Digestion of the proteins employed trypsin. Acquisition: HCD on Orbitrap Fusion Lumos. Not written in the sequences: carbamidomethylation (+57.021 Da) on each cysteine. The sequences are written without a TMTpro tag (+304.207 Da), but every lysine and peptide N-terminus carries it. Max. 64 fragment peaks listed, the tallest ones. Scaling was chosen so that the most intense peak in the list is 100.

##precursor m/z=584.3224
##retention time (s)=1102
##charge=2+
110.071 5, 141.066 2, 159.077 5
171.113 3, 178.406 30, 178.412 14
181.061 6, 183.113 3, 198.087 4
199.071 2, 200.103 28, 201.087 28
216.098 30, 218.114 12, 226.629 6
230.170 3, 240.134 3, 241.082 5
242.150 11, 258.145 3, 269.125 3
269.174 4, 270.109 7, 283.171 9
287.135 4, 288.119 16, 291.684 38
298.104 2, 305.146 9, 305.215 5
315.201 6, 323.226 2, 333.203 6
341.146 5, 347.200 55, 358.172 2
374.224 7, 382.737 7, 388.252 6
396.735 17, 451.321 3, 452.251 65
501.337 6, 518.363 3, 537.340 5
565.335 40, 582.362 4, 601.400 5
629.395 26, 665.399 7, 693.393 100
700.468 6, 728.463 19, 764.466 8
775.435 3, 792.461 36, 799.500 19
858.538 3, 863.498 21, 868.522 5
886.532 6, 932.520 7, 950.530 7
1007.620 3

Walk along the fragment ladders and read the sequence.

The uncharged mass of the precursor at m/z 584.3224 (2+) is 1166.630 Da.

Starting from a proton (1.007), the b series reads from the N-terminus:
b1 452.251: +451.244 = M(+15.99) with the terminal +304.21
b2 565.335: +113.084 = L/I
b3 693.393: +128.058 = Q
b4 792.461: +99.068 = V
b5 863.498: +71.037 = A
b6 950.530: +87.032 = S
MH+ less water exceeds the last b ion by 199.10, corresponding to possibly A + Q

Together the steps give M(+15.99)LQVAS{199.10}, with each open stretch written as its mass. Each L may be isoleucine.

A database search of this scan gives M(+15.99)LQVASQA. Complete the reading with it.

Gap 199.10 -> QA (199.096)
Whole peptide: calculated 1166.629 Da, measured 1166.630.

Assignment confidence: 99%
Marked peaks: 693.393 -> b3; 452.251 -> b1; 565.335 -> b2; 792.461 -> b4; 216.098 -> int(SQ); 201.087 -> y2-NH3; 200.103 -> y2-H2O; 629.395 -> b3-CH4SO; 863.498 -> b5; 728.463 -> b4-CH4SO; 799.500 -> b5-CH4SO; 288.119 -> y3-NH3; 218.114 -> y2; 242.150 -> int(LQ); 305.146 -> y3; 764.466 -> a4; 665.399 -> a3; 932.520 -> b6-H2O; 950.530 -> b6; 886.532 -> b6-CH4SO; 501.337 -> b2-CH4SO; 537.340 -> a2; 305.215 -> cleaved tag; 159.077 -> int(AS); 287.135 -> y3-H2O; 198.087 -> int(SQ-H2O); 258.145 -> int(VAS); 240.134 -> int(VAS-H2O); 775.435 -> b4-NH3; 171.113 -> int(VA); 358.172 -> y4-H2O; 141.066 -> int(AS-H2O)